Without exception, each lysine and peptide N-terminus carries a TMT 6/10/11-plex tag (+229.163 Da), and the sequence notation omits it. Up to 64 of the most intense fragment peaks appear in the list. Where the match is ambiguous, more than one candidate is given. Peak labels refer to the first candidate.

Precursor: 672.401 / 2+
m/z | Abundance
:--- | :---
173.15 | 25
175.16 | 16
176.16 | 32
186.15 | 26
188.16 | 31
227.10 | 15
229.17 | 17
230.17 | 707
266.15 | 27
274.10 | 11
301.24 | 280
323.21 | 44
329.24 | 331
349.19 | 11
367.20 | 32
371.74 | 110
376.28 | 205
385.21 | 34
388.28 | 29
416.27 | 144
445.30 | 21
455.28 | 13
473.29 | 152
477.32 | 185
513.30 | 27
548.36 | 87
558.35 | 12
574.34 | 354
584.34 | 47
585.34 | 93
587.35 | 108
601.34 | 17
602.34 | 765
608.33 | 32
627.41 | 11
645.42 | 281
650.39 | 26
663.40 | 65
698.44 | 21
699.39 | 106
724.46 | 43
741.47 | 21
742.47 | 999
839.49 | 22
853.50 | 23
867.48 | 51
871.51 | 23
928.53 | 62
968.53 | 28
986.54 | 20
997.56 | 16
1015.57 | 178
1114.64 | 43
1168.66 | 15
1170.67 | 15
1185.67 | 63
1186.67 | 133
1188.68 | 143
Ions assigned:
227.10 → internal EP
230.17 → whole tag
266.15 → internal PPA
274.10 → internal SGE
301.24 → a1
323.21 → y4++
329.24 → b1
367.20 → internal PPAT
371.74 → y5++
376.28 → y1
388.28 → a2
416.27 → b2
445.30 → a3
455.28 → b3-H2O
473.29 → b3
477.32 → y2
548.36 → y3
574.34 → a4
602.34 → b4
627.41 → y4-H2O
645.42 → y4
663.40 → p-H2O++
699.39 → b5
724.46 → y5-H2O
742.47 → y5
839.49 → a7
853.50 → y6-H2O
867.48 → b7
871.51 → y6
928.53 → y7
968.53 → b8
997.56 → y8-H2O
1015.57 → y8
Assignment: VSGEPPATK
Est. probability: 0.99
Mods: only the fixed ones; Calculated monoisotopic mass: 1342.7862 Da; Share of listed intensity explained: 84%; Source protein: Bent, isoform F (bt, D1YSG0); Organism: Drosophila melanogaster; Precursor neutral mass: 1342.787 Da; Stretches of unproven order: none

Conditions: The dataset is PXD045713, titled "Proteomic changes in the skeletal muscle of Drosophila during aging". Derived from Drosophila melanogaster. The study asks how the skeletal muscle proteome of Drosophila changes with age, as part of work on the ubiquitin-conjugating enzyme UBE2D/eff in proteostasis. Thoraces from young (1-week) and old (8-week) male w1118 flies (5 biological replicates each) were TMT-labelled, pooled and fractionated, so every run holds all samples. The sample: run type: fraction series; strain: w1118; material: thorax (skeletal muscle), male; mixed conditions: age 1 week and 8 weeks; fraction: 15. The protein sample was treated with trypsin for digestion. Recorded with HCD fragmentation (instrument: Orbitrap Fusion).